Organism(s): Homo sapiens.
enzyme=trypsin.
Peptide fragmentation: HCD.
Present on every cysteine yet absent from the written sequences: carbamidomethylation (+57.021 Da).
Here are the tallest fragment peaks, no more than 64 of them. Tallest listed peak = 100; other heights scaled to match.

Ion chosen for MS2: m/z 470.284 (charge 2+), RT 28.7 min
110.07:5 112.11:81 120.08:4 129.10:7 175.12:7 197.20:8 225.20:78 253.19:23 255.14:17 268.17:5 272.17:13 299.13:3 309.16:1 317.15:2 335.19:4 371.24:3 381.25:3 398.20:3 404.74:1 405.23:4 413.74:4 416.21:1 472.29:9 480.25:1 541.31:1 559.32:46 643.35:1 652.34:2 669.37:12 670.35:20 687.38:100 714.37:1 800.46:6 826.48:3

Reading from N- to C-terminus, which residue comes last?
Arginine [R].

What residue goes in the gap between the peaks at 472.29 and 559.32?
A difference of 87.03 is observed; it matches serine (S), residue mass 87.03.

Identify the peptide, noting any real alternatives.
* LLPGSPTVR (0.98)

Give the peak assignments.
y5 (559.32), y4 (472.29), y1 (175.12), y8-NH3++ (405.23), y8++ (413.74), b4 (381.25), y8 (826.48), y8-H2O++ (404.74), y5-H2O (541.31)

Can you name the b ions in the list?
b4.